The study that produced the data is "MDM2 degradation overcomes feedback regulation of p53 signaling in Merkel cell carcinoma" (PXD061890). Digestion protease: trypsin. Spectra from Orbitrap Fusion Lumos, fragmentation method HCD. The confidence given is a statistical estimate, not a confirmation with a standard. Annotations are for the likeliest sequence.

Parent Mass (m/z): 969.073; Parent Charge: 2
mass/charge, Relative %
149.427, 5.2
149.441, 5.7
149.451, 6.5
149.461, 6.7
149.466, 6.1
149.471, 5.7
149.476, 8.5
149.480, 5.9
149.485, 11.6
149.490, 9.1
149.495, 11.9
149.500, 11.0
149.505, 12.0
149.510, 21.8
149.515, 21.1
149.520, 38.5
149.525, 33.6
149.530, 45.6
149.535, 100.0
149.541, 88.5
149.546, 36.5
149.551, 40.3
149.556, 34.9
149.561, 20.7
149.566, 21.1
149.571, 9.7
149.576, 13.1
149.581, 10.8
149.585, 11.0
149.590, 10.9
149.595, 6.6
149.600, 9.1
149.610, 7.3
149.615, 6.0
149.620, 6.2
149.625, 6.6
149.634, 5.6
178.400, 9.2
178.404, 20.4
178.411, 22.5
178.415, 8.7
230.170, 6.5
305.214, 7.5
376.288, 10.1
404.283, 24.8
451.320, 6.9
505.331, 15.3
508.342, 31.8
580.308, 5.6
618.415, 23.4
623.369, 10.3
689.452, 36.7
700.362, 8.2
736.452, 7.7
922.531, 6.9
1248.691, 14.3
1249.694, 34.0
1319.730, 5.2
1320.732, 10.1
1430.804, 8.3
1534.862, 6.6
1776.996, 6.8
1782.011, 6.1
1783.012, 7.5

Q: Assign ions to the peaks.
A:
- intact tag, 305.21
- a1, 376.29
- b1, 404.28
- y1, 451.32
- b2, 505.33
- y2, 508.34
- b3, 618.42
- y3, 623.37
- b4, 689.45
- y4, 736.45
- y5, 922.53
- y8, 1248.69
- y9, 1319.73

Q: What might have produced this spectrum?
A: [+304.2071]-VTLAPTQWLDGK[+304.2071] - very strong, 99%

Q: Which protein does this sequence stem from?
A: Peptidyl-prolyl cis-trans isomerase-like 1 (PPIL1, Q9Y3C6), residues 114 to 125.